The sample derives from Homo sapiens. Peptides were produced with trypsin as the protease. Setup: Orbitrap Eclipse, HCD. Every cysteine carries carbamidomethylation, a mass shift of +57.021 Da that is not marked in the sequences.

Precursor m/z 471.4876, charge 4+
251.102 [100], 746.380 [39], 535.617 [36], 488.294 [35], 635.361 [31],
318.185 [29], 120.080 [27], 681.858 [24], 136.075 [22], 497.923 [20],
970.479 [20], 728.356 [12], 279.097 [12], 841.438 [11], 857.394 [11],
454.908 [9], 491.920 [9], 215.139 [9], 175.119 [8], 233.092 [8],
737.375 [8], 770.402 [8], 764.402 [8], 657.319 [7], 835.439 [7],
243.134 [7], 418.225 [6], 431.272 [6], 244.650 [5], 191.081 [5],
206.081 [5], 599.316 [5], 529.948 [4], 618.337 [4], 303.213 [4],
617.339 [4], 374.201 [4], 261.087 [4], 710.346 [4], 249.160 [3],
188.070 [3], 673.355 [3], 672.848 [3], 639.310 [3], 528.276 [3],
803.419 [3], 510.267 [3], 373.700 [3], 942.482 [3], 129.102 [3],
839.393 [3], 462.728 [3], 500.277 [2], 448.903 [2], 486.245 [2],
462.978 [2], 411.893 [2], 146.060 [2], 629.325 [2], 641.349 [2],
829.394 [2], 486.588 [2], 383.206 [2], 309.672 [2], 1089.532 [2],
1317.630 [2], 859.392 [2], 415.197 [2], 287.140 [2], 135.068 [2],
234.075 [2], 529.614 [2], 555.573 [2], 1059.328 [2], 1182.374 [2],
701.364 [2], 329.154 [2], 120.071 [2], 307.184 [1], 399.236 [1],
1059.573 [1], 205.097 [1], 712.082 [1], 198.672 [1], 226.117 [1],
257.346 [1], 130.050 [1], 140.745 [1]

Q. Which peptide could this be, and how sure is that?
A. DYLEERLEAEFGQKR, probability 99%

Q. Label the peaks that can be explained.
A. 175.119 is y1 +R, 303.213 is y2 +K, 431.272 is y3 +Q, 488.294 is y4 +G, 244.650 is y4^2, 635.361 is y5 +F, 318.185 is y5^2, 764.402 is y6 +E, 835.439 is y7 +A, 418.225 is y7^2, 617.339 is y10^2 +RLE, 411.893 is y10^3, 681.858 is y11^2 +E, 454.908 is y11^3, 746.380 is y12^2 +E, 497.923 is y12^3, 535.617 is y13^3 +L, 279.097 is b2 +DY, 618.337 is y5-17, 309.672 is y5-17^2, 373.700 is y6-18^2, 672.848 is y11-18^2, 737.375 is y12-18^2, 261.087 is b2-18, 251.102 is a2, 205.097 is FG internal, 215.139 is LE-28 internal, 243.134 is LE internal, 399.236 is ERL internal, 528.276 is LEER internal, 120.080 is imm F, 136.075 is imm Y, 673.355 is y11-18^2+i

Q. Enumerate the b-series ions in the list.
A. b2.

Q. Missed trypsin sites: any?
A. Number missed: 2, directly after R6 and K14.